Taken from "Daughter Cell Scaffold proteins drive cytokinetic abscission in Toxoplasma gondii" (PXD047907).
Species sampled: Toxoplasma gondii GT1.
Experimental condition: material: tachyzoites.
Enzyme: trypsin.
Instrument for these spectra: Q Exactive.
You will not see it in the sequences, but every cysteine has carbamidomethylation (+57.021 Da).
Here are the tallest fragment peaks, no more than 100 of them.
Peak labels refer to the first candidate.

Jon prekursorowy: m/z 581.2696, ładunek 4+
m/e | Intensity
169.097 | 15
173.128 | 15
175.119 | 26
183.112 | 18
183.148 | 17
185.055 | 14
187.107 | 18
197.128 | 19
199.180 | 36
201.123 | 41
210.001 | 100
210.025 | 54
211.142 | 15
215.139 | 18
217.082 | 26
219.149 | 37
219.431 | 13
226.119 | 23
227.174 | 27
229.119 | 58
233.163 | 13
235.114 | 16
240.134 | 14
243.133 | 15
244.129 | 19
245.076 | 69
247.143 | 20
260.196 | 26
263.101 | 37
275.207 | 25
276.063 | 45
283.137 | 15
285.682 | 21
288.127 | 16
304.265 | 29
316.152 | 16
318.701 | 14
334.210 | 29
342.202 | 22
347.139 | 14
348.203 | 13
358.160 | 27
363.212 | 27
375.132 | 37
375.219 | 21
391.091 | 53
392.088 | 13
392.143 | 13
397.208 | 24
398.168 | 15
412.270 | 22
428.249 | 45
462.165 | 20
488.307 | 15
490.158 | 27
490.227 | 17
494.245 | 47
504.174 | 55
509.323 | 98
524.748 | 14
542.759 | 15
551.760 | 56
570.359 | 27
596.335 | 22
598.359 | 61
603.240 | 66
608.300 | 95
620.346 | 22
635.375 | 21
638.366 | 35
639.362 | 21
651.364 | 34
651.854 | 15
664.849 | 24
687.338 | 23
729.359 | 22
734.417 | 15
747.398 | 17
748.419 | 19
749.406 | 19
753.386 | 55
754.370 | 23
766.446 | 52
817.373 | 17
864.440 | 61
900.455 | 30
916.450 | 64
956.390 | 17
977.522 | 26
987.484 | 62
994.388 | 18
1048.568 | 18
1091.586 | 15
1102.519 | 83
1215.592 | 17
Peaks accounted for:
y2: 275.21
y3: 412.27
y4: 509.32
y5: 638.37
y6: 753.39
y7: 900.46
y8: 987.48
y8^2: 494.25
y9: 1102.52
y9^2: 551.76
y10: 1215.59
y10^2: 608.30
y11^2: 664.85
y12^2: 729.36
b2: 229.12
b4: 504.17
b5: 603.24
b8: 994.39
y5-H2O: 620.35
y9-H2O^2: 542.76
a2: 201.12
internal LDS: 316.15
internal LLD: 342.20
internal DEL: 358.16
internal PHK: 363.21
internal CDV: 375.13
internal DCD: 391.09
internal FDE: 392.14
internal DCDV: 490.16
Top hit: LDCDVFDELLDSFDEPHKK (99%)
Formula: C102H152N24O36S; Calculated monoisotopic mass: 2321.0522 Da; Precursor mass error: -1.2 ppm; Cleavages seen: 14 of 18; Taxon: Toxoplasma gondii